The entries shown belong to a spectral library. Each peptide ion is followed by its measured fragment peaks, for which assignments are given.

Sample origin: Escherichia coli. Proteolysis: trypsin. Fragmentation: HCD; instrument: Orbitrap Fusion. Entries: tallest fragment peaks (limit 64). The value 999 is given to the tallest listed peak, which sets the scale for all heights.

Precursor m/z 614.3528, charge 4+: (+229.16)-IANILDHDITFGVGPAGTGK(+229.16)
(110.071 47) (immonium H)
(120.081 47) (immonium F)
(141.102 70) (internal-PA-CO)
(155.081 91) (internal-GP)
(169.097 61) (internal-PA)
(181.608 37)
(226.118 71) (internal-GPA)
(230.176 87)
(253.093 51) (internal-DH)
(287.185 142) (y4-H2O++)
(322.703 32) (y5-H2O++)
(343.260 25) (b1)
(366.177 23) (internal-LDH)
(368.120 29) (internal-DHD)
(371.229 117) (y6-H2O++)
(376.282 71) (y1)
(380.235 90) (y6++)
(399.740 80) (y7-H2O++)
(408.745 22) (y7++)
(433.303 363) (y2)
(489.803 44)
(503.801 88) (b7++)
(512.311 43)
(525.322 80)
(528.340 80) (b3)
(534.351 159) (y3)
(552.309 55) (b8-H2O++)
(560.813 19)
(561.314 999) (b8++)
(573.362 184) (y4-H2O)
(591.372 424) (y4)
(603.859 115)
(608.851 21) (b9-H2O++)
(617.856 290) (b9++)
(641.424 86) (b4)
(644.399 119) (y5-H2O)
(646.369 32)
(646.869 33)
(650.370 43)
(654.383 36)
(659.375 451) (b10-H2O++)
(662.409 170) (y5)
(668.380 226) (b10++)
(718.911 58)
(727.916 30)
(732.909 81) (b11-H2O++)
(741.451 43) (y6-H2O)
(741.914 56) (b11++)
(748.412 32)
(754.508 71) (b5)
(756.426 19)
(759.462 45) (y6)
(761.419 109) (b12-H2O++)
(770.425 514) (b12++)
(798.472 32) (y7-H2O)
(805.961 37)
(810.954 24) (b13-H2O++)
(816.483 23) (y7)
(819.959 41) (b13++)
(839.463 20) (b14-H2O++)
(848.469 145) (b14++)
(869.534 206) (b6)
(1006.592 34) (b7)
(1121.619 36) (b8)
Estimated confidence: 0.99

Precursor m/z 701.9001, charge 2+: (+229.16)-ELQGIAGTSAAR
(138.294 27)
(148.776 24)
(148.780 28)
(148.785 51)
(148.790 38)
(148.794 81)
(148.800 137)
(148.805 91)
(148.810 41)
(148.814 53)
(148.819 31)
(148.824 25)
(158.092 56) (y1-NH3)
(175.119 199) (y1)
(176.166 46)
(181.607 48)
(188.166 41)
(229.129 53) (y2-NH3)
(230.176 314)
(299.171 25) (internal-LQG)
(300.166 29) (y3-NH3)
(317.193 26) (y3)
(329.195 27)
(331.224 134) (a1)
(359.219 294) (b1)
(371.740 31)
(385.737 49)
(404.225 24) (y4)
(421.255 34)
(444.308 56) (a2)
(472.303 140) (b2)
(525.795 32)
(534.800 30)
(562.294 49) (y6)
(572.367 39) (a3)
(600.361 125) (b3)
(602.304 26)
(633.331 104) (y7)
(657.382 207) (b4)
(679.886 70)
(692.893 136) (precursor-H2O++)
(693.387 66) (precursor-NH3++)
(742.471 74) (a5)
(746.415 30) (y8)
(770.466 165) (b5)
(803.436 154) (y9)
(841.503 112) (b6)
(873.424 27)
(898.524 70) (b7)
(914.469 38) (y10-NH3)
(931.494 140) (y10)
(964.479 37)
(972.989 152)
(999.572 37) (b8)
(1044.577 242) (y11)
(1068.593 25) (b9-H2O)
(1086.603 35) (b9)
(1157.641 34) (b10)
(1173.621 86)
(1200.636 30)
(1226.647 47)
(1227.631 85)
(1228.673 32) (b11)
(1244.657 999)
Estimated confidence: 0.99

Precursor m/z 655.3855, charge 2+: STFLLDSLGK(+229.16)
(110.071 118)
(120.080 697) (immonium F)
(136.075 81)
(143.081 37)
(158.092 46)
(159.091 60)
(171.076 106) (b2-H2O)
(175.118 115)
(176.166 53)
(181.257 62)
(181.604 56)
(181.611 344)
(188.166 50)
(189.087 49) (b2)
(199.180 41) (internal-LL-CO)
(201.123 42) (internal-SL)
(221.128 39) (internal-TF-CO)
(227.175 45) (internal-LL)
(229.118 37) (internal-LD)
(230.176 498)
(233.164 169) (internal-FL-CO)
(244.093 36)
(248.186 184)
(249.123 55) (internal-TF)
(261.159 141) (internal-FL)
(315.265 40)
(318.144 876) (b3-H2O)
(336.155 304) (b3)
(343.260 52)
(359.219 36)
(376.281 425) (y1)
(386.207 40)
(411.908 52)
(421.243 59) (a4)
(431.228 87) (b4-H2O)
(433.303 999) (y2)
(449.239 92) (b4)
(475.351 48)
(483.772 37)
(487.262 67)
(504.339 50)
(508.593 163)
(523.349 56)
(527.382 49)
(546.387 300) (y3)
(553.840 44)
(562.826 80)
(575.860 37)
(604.391 36)
(624.876 60)
(625.377 88)
(631.354 41)
(633.359 39)
(633.418 631) (y4)
(723.429 39)
(730.385 60)
(730.435 65) (y5-H2O)
(748.445 852) (y5)
(762.389 38)
(843.519 42) (y6-H2O)
(861.528 544) (y6)
(916.474 45) (b9-H2O)
(974.612 88) (y7)
(1152.599 61)
Estimated confidence: 0.99

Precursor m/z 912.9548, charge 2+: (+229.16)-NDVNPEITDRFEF
(113.562 68)
(113.607 89)
(113.629 69)
(113.637 71)
(119.793 73)
(119.819 69)
(119.830 123)
(133.901 89)
(133.913 85)
(133.951 74)
(141.891 90)
(141.905 75)
(141.946 72)
(150.634 75)
(150.679 78)
(160.183 88)
(170.693 77)
(170.754 76)
(176.166 80)
(181.248 185)
(181.605 370)
(181.612 999)
(182.260 75)
(182.320 68)
(182.327 76)
(188.165 72)
(195.030 72)
(195.051 79)
(209.690 68)
(227.102 92)
(230.176 644)
(242.740 74)
(277.118 111) (y2-H2O)
(343.260 85)
(344.219 73) (b1)
(387.261 89)
(451.231 96)
(459.246 751) (b2)
(530.319 70) (a3)
(550.112 72)
(558.314 209) (b3)
(598.298 376) (y4)
(639.211 70)
(644.362 135) (a4)
(672.358 467) (b4)
(692.360 83) (b10++)
(830.415 119) (b12++)
(839.421 384)
(870.456 122) (a6)
(898.455 201) (b6)
(904.441 162) (precursor-NH3++)
(927.455 101) (y7)
(939.947 75)
(1011.536 126) (b7)
(1105.423 70)
(1153.552 301) (y9)
(1219.598 74)
(1267.594 192) (y10)
(1366.667 262) (y11)
(1411.628 80)
(1510.616 70)
(1595.730 97)
(1666.768 449)
(1822.053 72)
Estimated confidence: 0.99

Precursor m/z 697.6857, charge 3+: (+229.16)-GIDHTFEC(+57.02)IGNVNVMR
(110.071 412) (immonium H)
(120.081 183) (immonium F)
(136.075 81)
(158.092 81) (y1-NH3)
(175.119 390) (y1)
(176.166 83)
(181.612 146)
(214.118 74) (internal-NV)
(221.128 129) (internal-TF-CO)
(230.176 404)
(246.126 99)
(248.187 97)
(249.123 81) (internal-TF)
(312.690 205)
(317.682 90) (b4-H2O++)
(326.687 630) (b4++)
(345.203 121)
(345.224 336)
(347.700 84)
(354.208 424)
(355.198 254)
(359.200 89)
(363.213 224)
(368.205 893) (b5-H2O++)
(376.281 345)
(377.211 727) (b5++)
(403.216 204)
(418.737 75)
(427.742 337)
(428.732 86)
(431.726 596)
(441.740 241) (b6-H2O++)
(450.745 144) (b6++)
(475.349 92)
(483.249 127)
(497.247 134)
(506.261 193) (b7-H2O++)
(515.266 398) (b7++)
(515.308 999) (b3)
(519.269 114) (y4)
(540.308 119)
(540.771 87)
(549.776 179)
(572.402 256)
(581.284 110)
(586.276 106) (b8-H2O++)
(595.281 192) (b8++)
(618.337 101) (y5)
(631.346 114)
(652.366 275) (b4)
(673.450 108)
(677.365 153)
(732.380 124) (y6)
(753.413 97) (b5)
(789.401 886) (y7)
(820.445 96)
(902.485 337) (y8)
(967.475 159)
(1049.556 150)
(1062.515 450) (y9)
(1173.546 92) (y10-H2O)
(1191.555 387) (y10)
(1235.642 222)
(1338.623 225) (y11)
Estimated confidence: 0.99